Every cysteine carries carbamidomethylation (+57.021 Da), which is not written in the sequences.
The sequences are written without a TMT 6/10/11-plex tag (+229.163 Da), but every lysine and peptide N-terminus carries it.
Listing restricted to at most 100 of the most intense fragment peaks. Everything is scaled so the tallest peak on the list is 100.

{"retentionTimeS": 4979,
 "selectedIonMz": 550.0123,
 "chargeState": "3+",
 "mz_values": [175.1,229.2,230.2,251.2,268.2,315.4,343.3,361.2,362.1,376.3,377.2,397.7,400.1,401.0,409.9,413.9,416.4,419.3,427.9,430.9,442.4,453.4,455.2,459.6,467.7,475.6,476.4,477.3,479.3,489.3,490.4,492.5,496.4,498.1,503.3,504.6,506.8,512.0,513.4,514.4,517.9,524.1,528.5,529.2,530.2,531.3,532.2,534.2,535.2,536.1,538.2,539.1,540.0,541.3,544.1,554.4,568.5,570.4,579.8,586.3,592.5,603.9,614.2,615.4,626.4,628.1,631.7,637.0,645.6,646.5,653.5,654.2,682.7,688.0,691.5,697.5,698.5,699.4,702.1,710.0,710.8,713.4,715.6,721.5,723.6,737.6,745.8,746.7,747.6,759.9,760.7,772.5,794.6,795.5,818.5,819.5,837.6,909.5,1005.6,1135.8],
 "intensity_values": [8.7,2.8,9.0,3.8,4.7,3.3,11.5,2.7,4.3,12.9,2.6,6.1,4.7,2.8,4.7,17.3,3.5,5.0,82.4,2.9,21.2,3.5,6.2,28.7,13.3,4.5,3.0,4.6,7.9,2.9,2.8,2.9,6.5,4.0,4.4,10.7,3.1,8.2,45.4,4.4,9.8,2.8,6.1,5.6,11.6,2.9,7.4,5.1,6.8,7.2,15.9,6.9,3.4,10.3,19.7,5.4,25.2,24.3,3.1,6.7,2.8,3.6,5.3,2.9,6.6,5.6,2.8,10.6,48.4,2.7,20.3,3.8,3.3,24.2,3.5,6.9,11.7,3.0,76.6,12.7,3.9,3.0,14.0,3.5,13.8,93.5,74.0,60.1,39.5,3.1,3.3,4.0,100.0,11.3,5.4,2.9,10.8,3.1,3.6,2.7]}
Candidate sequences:
  LVQQRPALPGLAR	0.99
Calculated monoisotopic mass: 1647.0147 Da
Precursor mass error: +0.2 ppm
Share of listed intensity explained: 51%
Bonds covered: 12 of 12
Species: Homo sapiens
Residues the ladder does not order: none
Marked peaks:
m/z 175.1: y1
m/z 229.2: y2-NH3
m/z 315.4: a1
m/z 343.3: b1
m/z 416.4: y4
m/z 427.9: b5^2+
m/z 442.4: b2
m/z 512.0: b7^2+
m/z 513.4: y5
m/z 514.4: y5 iso1
m/z 544.1: precursor-H2O^3+
m/z 568.5: b8^2+
m/z 570.4: b3
m/z 603.9: y11^2+
m/z 626.4: y6
m/z 645.6: b10^2+
m/z 653.5: y12^2+
m/z 697.5: y7
m/z 698.5: b4
m/z 699.4: b4 iso1
m/z 702.1: b11^2+
m/z 737.6: b12^2+
m/z 794.6: y8
m/z 795.5: y8 iso1
m/z 837.6: b5-NH3
m/z 1135.8: b8

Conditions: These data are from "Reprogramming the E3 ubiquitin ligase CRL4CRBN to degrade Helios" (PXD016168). Organism: Homo sapiens. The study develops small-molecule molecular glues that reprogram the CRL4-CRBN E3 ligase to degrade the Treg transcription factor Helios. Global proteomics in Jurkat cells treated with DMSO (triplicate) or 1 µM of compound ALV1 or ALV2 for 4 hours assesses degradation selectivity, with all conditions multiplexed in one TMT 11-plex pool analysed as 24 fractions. Sample conditions: run type: fraction series; strain: Jurkat; material: cells; health: T-cell acute lymphoblastic leukemia cell line; time: 4 hours; tmt channels: vehicle (DMSO) x3, ALV1 1 µM, ALV2 1 µM; fraction: 12. Digested with trypsin. Instrument: Orbitrap Fusion Lumos (fragmentation by CID). Fragment masses are of low resolution, good to about 0.5 m/z.